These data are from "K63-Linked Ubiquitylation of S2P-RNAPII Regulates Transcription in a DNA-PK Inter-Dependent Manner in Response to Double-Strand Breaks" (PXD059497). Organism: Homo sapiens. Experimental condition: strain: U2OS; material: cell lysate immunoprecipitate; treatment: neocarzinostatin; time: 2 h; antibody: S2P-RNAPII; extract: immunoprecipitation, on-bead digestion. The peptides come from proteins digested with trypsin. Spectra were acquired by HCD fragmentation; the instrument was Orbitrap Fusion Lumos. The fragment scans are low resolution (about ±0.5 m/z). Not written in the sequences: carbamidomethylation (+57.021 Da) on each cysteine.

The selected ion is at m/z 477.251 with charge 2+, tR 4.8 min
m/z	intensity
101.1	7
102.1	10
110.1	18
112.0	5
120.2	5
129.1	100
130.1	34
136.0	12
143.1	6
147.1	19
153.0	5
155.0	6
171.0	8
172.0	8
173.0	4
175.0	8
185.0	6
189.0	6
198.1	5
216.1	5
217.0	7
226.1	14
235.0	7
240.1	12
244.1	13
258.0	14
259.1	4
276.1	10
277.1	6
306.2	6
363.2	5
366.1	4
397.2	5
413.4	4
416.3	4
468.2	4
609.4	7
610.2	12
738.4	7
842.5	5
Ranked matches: {"KFSDISEK": "85%", "KSFDISEK": "10%"}
Two adjacent residues could be the other way round.
Modified residues: none | Formula: C42H68N10O15 | Monoisotopic mass: 952.4866 Da | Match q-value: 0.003 | Observed mass: 952.487 Da | Order not fixed by the main ion series: F2-E7
Annotation under the best match: a1 at 101.1, Imm-F at 120.2, y1-H2O at 129.1, y1 at 147.1, b2-H2O or y2-H2O at 258.0, y2 or b2 at 276.1, y7++ at 413.4, p-H2O++ at 468.2